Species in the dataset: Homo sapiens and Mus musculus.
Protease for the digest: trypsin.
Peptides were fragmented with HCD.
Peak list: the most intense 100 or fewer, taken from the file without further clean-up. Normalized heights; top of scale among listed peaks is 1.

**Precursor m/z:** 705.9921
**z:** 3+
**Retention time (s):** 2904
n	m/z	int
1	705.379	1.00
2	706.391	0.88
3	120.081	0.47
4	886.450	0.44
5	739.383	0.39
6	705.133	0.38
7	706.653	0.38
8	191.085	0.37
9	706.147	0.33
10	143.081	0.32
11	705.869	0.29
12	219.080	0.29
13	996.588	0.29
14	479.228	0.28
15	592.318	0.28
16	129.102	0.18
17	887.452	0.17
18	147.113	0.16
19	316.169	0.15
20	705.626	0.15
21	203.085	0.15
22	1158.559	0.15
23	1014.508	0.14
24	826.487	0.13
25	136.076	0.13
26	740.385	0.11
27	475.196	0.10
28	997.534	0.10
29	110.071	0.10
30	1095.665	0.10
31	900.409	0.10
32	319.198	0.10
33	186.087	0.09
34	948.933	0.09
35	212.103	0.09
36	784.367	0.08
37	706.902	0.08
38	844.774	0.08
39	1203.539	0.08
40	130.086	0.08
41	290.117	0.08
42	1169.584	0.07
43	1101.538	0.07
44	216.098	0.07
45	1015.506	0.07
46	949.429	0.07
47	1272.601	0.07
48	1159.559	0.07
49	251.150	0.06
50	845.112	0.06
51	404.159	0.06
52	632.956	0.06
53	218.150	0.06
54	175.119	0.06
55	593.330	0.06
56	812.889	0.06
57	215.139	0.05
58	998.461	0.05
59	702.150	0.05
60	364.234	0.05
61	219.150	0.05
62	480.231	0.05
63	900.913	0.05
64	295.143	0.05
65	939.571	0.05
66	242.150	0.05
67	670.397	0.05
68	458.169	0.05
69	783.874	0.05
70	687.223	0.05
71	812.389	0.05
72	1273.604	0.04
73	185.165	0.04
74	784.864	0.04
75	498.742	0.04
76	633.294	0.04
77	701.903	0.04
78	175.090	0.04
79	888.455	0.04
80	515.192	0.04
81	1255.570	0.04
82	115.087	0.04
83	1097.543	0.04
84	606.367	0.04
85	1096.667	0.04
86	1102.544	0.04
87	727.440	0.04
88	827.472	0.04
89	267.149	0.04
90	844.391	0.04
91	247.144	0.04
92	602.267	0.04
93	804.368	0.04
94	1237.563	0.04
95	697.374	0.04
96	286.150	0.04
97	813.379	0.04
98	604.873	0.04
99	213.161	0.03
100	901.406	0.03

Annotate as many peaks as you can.
120.081,immonium F
129.102,y1-H2O
130.086,y1-NH3
147.113,y1
175.090,internal-MA-CO
186.087,internal-AN
191.085,a2
203.085,internal-MA
212.103,internal-PN
216.098,internal-NT
218.150,y2
219.080,b2
267.149,internal-FF-CO
290.117,b3
295.143,internal-FF
319.198,y3
404.159,b4
458.169,b5-NH3
475.196,b5
479.228,y4
480.231,y4 isotope
515.192,b6-NH3
592.318,y5
739.383,y6
740.385,y6 isotope
783.874,y14-H2O 2+
784.367,y14-NH3 2+
784.864,y14-NH3 2+ isotope
812.389,y15-H2O 2+
812.889,y15-H2O 2+ isotope
886.450,y7
887.452,y7 isotope
888.455,y7 2nd isotope
1014.508,y8
1015.506,y8 isotope
1101.538,y9
1102.544,y9 isotope
1158.559,y10
1159.559,y10 isotope
1255.570,y11-NH3
1272.601,y11
1273.604,y11 isotope

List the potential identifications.
SMANAGPNTNGSQFFIC(cam)TAK, near certain

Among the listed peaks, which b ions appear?
b2, b3, b4 and b5.

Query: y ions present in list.
y1, y2, y3, y4, y5, y6, y7, y8, y9, y10 and y11.